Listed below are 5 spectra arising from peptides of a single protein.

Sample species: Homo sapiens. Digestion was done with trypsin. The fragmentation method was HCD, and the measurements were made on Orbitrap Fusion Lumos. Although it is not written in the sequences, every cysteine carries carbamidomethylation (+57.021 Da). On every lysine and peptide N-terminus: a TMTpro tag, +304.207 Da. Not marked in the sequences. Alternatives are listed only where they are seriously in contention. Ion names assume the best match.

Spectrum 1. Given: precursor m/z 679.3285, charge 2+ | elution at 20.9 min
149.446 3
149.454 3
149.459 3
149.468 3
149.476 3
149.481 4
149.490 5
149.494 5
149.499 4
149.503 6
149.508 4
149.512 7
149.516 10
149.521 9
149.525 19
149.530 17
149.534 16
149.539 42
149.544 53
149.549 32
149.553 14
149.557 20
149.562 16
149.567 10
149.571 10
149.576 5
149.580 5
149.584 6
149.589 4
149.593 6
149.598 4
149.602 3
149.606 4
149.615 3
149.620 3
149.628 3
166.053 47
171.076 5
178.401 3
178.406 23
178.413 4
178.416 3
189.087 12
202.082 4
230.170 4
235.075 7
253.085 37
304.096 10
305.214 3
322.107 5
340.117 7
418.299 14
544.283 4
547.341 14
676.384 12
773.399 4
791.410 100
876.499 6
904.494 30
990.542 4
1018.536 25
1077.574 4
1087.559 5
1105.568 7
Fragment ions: 166.05 is y1 +M[+15.9949] | 253.09 is y2 +S | 340.12 is y3 +S | 418.30 is b1 +L | 547.34 is b2 +E | 676.38 is b3 +E | 791.41 is b4 +D | 904.49 is b5 +I | 1018.54 is b6 +N | 1105.57 is b7 +S | 189.09 is y2-CH4SO | 235.08 is y2-H2O | 322.11 is y3-H2O | 773.40 is b4-H2O | 1087.56 is b7-H2O | 876.50 is a5 | 990.54 is a6 | 1077.57 is a7 | 202.08 is int NS | 305.21 is intact tag
Top hit: LEEDINSSM[+15.9949]
P(correct): 0.99

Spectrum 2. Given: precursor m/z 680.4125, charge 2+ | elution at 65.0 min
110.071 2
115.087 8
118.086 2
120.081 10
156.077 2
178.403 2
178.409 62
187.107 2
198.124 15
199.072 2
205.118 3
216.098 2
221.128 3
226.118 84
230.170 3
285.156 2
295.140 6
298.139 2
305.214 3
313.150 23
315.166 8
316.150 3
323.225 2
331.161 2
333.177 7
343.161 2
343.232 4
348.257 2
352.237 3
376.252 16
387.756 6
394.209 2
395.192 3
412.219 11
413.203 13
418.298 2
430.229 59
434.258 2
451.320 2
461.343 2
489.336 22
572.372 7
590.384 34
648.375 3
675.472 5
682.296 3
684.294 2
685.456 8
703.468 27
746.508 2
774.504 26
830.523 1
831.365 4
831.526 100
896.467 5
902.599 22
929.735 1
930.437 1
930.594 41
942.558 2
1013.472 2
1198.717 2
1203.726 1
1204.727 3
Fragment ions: 118.09 is y1 +V | 205.12 is y2 +S | 333.18 is y3 +Q | 430.23 is y4 +P | 376.25 is b1 +A | 489.34 is b2 +I | 590.38 is b3 +T | 703.47 is b4 +I | 774.50 is b5 +A | 831.53 is b6 +G | 930.59 is b7 +V | 187.11 is y2-H2O | 315.17 is y3-H2O | 316.15 is y3-NH3 | 412.22 is y4-H2O | 413.20 is y4-NH3 | 572.37 is b3-H2O | 685.46 is b4-H2O | 348.26 is a1 | 461.34 is a2 | 675.47 is a4 | 746.51 is a5 | 902.60 is a7 | 198.12 is int PQ-CO | 216.10 is int QS | 226.12 is int PQ | 295.14 is int PQS-H2O | 313.15 is int PQS | 305.21 is intact tag
Top hit: AITIAGVPQSV
P(correct): 0.99

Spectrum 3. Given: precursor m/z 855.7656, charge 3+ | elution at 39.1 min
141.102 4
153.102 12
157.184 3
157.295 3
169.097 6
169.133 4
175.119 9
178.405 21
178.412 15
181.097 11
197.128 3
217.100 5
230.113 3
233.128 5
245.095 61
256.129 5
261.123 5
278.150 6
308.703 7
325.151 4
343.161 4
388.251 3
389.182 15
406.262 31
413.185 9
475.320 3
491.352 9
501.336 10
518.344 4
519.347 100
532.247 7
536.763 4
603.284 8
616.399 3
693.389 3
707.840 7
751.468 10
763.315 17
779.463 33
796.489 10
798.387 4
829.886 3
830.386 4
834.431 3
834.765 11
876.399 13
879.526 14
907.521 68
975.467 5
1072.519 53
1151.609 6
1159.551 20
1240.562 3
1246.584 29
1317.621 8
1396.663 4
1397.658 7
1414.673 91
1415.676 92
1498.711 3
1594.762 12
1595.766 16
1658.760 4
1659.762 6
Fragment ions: 175.12 is y1 +R | 532.25 is y5 | 603.28 is y6 +A | 763.32 is y7 +C | 876.40 is y8 +I | 975.47 is y9 +V | 1072.52 is y10 +P | 536.76 is y10^2 | 1159.55 is y11 +S | 1246.58 is y12 +S | 1317.62 is y13 +A | 1414.67 is y14 +P | 707.84 is y14^2 | 1658.76 is y16 +PM[+15.9949] | 829.89 is y16^2 | 406.26 is b1 +T | 519.35 is b2 +I | 616.40 is b3 +P | 779.46 is b4 +Y | 907.52 is b5 +Q | 1151.61 is b7 +PM[+15.9949] | 1396.66 is y14-H2O | 1397.66 is y14-NH3 | 1594.76 is y16-CH4SO | 501.34 is b2-H2O | 491.35 is a2 | 751.47 is a4 | 879.53 is a5 | 834.43 is precursor-CH4SO^3 | 141.10 is int PA-CO | 169.10 is int PA | 169.13 is int PV-CO | 197.13 is int PV | 217.10 is int PM[+15.9949]-CO | 233.13 is int PY-CO | 245.10 is int PM[+15.9949] | 256.13 is int PAS | 261.12 is int PY | 343.16 is int PASS | 389.18 is int PYQ | 413.19 is int PM[+15.9949]PA | 830.39 is y16^2 isotope | 1415.68 is y14 isotope | 1595.77 is y16-CH4SO isotope | 1659.76 is y16 isotope
Top hit: TIPYQPM[+15.9949]PASSPVICAGGQDR
P(correct): 0.95

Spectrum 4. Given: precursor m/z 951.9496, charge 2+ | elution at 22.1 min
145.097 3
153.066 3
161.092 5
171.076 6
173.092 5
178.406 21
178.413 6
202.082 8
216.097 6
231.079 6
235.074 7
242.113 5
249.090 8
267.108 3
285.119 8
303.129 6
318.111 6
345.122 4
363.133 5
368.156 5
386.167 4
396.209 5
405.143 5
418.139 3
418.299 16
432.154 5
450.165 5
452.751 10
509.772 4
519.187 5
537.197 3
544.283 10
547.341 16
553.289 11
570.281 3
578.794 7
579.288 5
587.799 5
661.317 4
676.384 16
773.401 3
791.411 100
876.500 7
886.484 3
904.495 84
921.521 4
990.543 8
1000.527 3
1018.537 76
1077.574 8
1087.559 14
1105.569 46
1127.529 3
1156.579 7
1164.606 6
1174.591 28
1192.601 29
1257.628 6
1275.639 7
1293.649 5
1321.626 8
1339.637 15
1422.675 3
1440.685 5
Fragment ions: 161.09 is y2 +AA | 418.30 is b1 +L | 547.34 is b2 +E | 676.38 is b3 +E | 791.41 is b4 +D | 904.50 is b5 +I | 1018.54 is b6 +N | 1105.57 is b7 +S | 1192.60 is b8 +S | 1339.64 is b9 +M[+15.9949] | 1440.69 is b10 +T | 773.40 is b4-H2O | 886.48 is b5-H2O | 1000.53 is b6-H2O | 1087.56 is b7-H2O | 1174.59 is b8-H2O | 1275.64 is b9-CH4SO | 1321.63 is b9-H2O | 1422.68 is b10-H2O | 876.50 is a5 | 990.54 is a6 | 1077.57 is a7 | 1164.61 is a8 | 145.10 is int TA-CO | 173.09 is int TA | 202.08 is int NS | 216.10 is int TN | 231.08 is int M[+15.9949]T-H2O | 235.07 is int SM[+15.9949] | 249.09 is int M[+15.9949]T | 285.12 is int TNS-H2O | 303.13 is int TNS | 345.12 is int M[+15.9949]TN-H2O | 363.13 is int M[+15.9949]TN | 450.17 is int SM[+15.9949]TN
Top hit: LEEDINSSM[+15.9949]TNSTAA
P(correct): 0.99

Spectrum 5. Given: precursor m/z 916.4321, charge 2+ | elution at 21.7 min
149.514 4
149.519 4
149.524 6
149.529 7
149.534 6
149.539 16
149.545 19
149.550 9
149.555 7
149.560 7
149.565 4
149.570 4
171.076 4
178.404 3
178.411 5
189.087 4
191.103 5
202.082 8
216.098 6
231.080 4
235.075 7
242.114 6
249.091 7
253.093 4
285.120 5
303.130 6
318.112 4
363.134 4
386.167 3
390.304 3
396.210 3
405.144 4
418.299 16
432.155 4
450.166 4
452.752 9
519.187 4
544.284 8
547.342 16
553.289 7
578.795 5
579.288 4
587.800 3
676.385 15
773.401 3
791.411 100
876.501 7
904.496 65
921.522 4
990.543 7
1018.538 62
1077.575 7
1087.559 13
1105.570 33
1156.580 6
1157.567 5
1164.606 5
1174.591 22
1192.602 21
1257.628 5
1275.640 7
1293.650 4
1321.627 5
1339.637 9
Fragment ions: 191.10 is y2 +TA | 418.30 is b1 +L | 547.34 is b2 +E | 676.39 is b3 +E | 791.41 is b4 +D | 904.50 is b5 +I | 1018.54 is b6 +N | 1105.57 is b7 +S | 1192.60 is b8 +S | 1339.64 is b9 +M[+15.9949] | 773.40 is b4-H2O | 1087.56 is b7-H2O | 1174.59 is b8-H2O | 1275.64 is b9-CH4SO | 1321.63 is b9-H2O | 390.30 is a1 | 876.50 is a5 | 990.54 is a6 | 1077.58 is a7 | 1164.61 is a8 | 171.08 is int ST-H2O | 189.09 is int ST | 202.08 is int NS | 216.10 is int TN | 231.08 is int M[+15.9949]T-H2O | 235.08 is int SM[+15.9949] | 249.09 is int M[+15.9949]T | 285.12 is int TNS-H2O | 303.13 is int TNS | 363.13 is int M[+15.9949]TN | 450.17 is int SM[+15.9949]TN
Top hit: LEEDINSSM[+15.9949]TNSTA
P(correct): 0.99

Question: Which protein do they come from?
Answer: Poly(rC)-binding protein 1 (PCBP1, Q15365).

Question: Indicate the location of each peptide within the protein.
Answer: LEEDINSSM (79-87), LEEDINSSMTNSTA (79-92), LEEDINSSMTNSTAA (79-93), AITIAGVPQSV (145-155), TIPYQPMPASSPVICAGGQDR (180-200).

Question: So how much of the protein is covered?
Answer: 13% coverage, from 47 of 356 residues.